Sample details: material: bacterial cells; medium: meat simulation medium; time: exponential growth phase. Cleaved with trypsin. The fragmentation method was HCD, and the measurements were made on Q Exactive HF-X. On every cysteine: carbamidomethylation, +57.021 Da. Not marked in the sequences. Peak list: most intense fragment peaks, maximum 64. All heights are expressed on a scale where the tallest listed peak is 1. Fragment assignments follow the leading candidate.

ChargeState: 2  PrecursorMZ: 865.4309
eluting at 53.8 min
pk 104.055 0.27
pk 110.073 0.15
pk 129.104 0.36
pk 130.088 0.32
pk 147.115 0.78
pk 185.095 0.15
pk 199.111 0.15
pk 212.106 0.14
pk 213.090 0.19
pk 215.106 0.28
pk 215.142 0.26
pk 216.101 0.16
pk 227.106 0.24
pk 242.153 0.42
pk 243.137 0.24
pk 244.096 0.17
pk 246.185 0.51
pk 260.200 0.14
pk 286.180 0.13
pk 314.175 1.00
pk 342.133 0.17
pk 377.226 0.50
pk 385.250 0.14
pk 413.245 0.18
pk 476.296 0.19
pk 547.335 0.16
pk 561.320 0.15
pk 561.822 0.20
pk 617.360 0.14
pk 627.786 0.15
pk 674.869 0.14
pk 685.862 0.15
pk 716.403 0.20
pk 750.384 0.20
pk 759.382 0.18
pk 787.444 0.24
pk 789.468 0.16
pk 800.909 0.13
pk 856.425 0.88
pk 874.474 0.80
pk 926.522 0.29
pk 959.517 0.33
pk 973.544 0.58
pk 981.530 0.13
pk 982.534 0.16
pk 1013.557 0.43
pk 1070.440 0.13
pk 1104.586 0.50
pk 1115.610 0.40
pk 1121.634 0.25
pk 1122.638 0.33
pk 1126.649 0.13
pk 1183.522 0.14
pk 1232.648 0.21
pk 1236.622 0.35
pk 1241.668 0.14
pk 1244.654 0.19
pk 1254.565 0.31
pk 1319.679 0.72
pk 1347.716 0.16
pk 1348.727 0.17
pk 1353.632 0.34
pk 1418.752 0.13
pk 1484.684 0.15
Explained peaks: 147.115 = y(1) +K, 246.185 = y(2) +V, 377.226 = y(3) +M, 476.296 = y(4) +V, 547.335 = y(5) +A, 789.468 = y(7) +EL, 926.522 = y(8) +H, 1013.557 = y(9) +S, 1126.649 = y(10) +L, 1241.668 = y(11) +D, 685.862 = y(12)^2 +E, 750.384 = y(13)^2 +E, 800.909 = y(14)^2 +T, 1070.440 = b(9), 1183.522 = b(10) +L, 1254.565 = b(11) +A, 627.786 = b(11)^2, 1353.632 = b(12) +V, 1484.684 = b(13) +M, 129.104 = y(1)-H2O, 130.088 = y(1)-NH3, 213.090 = b(2)-H2O, 342.133 = b(3)-H2O, 856.425 = p-H2O^2, 314.175 = int ELA, 413.245 = int ELAV, 104.055 = immonium M, 110.073 = immonium H
Peptide call: ETEEDLSHELAVMVK
Conf.: firm, 99%
PTMs: none
Chemical formula: C73H120N18O28S
Monoisotopic mass: 1728.8240 Da
Mass error: +13.4 ppm
Intensity explained: 48%